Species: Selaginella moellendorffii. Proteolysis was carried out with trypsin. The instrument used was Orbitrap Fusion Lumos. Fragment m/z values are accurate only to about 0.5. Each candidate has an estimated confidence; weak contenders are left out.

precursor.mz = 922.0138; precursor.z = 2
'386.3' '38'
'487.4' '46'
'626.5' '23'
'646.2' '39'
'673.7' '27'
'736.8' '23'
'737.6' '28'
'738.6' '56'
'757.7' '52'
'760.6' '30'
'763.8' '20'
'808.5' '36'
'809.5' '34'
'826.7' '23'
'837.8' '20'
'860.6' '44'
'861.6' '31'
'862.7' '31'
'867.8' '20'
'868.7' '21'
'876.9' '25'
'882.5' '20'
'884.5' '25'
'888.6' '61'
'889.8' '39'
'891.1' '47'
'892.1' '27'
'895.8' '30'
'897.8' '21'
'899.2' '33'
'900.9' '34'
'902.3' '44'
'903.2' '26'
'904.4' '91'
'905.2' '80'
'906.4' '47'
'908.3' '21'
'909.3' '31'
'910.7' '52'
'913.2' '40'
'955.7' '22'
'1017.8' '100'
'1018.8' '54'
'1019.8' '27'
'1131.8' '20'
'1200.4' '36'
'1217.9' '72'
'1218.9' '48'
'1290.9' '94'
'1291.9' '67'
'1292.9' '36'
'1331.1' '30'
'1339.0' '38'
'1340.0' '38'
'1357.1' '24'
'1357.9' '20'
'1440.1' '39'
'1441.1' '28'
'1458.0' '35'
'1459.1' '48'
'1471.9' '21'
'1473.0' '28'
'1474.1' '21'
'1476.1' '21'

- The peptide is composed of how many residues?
  Residues: 18.

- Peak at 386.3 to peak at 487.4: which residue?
  The step is 101.1; threonine (T) has residue mass 101.0 and matches it.

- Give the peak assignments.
  386.3 y4; 487.4 y5; 626.5 b6; 673.7 y7; 760.6 y8; 826.7 b8; 888.6 y9; 889.8 y9 iso1; 913.2 p-H2O 2+; 955.7 b9; 1017.8 y10; 1018.8 y10 iso1; 1217.9 y12; 1218.9 y12 iso1; 1331.1 y13; 1357.1 b13; 1357.9 b13 iso1; 1458.0 b14; 1459.1 y14

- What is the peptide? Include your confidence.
  IIASQLSIEQSSVTPAAK 0.99

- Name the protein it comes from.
  Acyl carrier protein (SELMODRAFT_120204, D8RPG3), residues 12 to 29.